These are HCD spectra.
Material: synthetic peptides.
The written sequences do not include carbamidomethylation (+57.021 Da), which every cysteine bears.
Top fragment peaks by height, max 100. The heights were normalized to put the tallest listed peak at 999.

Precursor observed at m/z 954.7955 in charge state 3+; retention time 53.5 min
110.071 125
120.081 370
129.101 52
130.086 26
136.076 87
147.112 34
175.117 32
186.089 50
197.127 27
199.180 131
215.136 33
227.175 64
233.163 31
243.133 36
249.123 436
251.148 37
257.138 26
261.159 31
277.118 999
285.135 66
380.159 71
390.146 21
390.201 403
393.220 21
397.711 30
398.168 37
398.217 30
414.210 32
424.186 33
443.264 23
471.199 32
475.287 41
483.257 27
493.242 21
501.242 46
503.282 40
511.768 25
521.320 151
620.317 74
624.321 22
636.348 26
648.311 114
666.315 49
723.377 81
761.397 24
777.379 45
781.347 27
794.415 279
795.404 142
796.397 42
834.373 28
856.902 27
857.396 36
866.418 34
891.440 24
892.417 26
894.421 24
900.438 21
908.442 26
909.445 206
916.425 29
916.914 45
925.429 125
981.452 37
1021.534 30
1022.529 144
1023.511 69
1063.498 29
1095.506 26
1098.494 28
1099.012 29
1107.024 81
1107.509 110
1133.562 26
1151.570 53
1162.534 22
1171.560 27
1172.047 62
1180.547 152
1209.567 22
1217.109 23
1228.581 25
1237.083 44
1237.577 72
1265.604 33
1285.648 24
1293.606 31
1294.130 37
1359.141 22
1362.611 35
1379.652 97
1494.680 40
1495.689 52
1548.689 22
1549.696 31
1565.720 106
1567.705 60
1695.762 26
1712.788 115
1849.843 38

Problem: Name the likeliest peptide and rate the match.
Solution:
1. FELIFSYLHFADNNELDASDRFAK (0.99)

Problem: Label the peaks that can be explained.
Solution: y1 +K = 147.112; y4 +RFA = 521.320; y4 2+ = 261.159; y5 +D = 636.348; y6 +S = 723.377; y7 +A = 794.415; y7 2+ = 397.711; y8 +D = 909.445; y9 +L = 1022.529; y9 2+ = 511.768; y10 +E = 1151.570; y11 +N = 1265.604; y12 +N = 1379.652; y13 +D = 1494.680; y14 +A = 1565.720; y15 +F = 1712.788; y15 2+ = 856.902; y16 +H = 1849.843; y16 2+ = 925.429; y18 2+ +YL = 1063.498; y19 2+ +S = 1107.024; y20 2+ +F = 1180.547; y21 2+ +I = 1237.083; b2 +FE = 277.118; b3 +L = 390.201; b4 +I = 503.282; b7 +FSY = 900.438; y1-H2O = 129.101; y1-NH3 = 130.086; y7-NH3 = 777.379; y8-H2O = 891.440; y8-NH3 = 892.417; y10-H2O = 1133.562; y12-NH3 = 1362.611; y14-NH3 = 1548.689; y15-NH3 = 1695.762; y16-H2O 2+ = 916.425; y16-NH3 2+ = 916.914; y19-NH3 2+ = 1098.494; y20-H2O 2+ = 1171.560; y20-NH3 2+ = 1172.047; y21-NH3 2+ = 1228.581; b20-H2O 2+ = 1162.534; a2 = 249.123; a4 = 475.287; int(LI-CO) = 199.180; int(LI) = 227.175; int(EL) = 243.133; int(LH) = 251.148; int(HF-CO) = 257.138; int(HF) = 285.135; int(FSY-H2O) = 380.159; int(FSY) = 398.168; int(LHF) = 398.217; int(YLH) = 414.210; int(HFAD) = 471.199; int(SYLH) = 501.242; imm(H) = 110.071; imm(F) = 120.081; imm(Y) = 136.076; y21 2+ iso1 = 1237.577; y13 iso1 = 1495.689; y14-NH3 iso1 = 1549.696

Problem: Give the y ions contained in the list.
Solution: y1, y4, y5, y6, y7, y8, y9, y10, y11, y12, y13, y14, y15, y16, y18, y19, y20 and y21.

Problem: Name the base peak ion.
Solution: The ion b2 accounts for m/z 277.118: the first 2 residues (FE), charge 1+.

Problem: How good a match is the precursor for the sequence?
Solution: By calculation the m/z is 954.7960, which means an error of -0.5 ppm.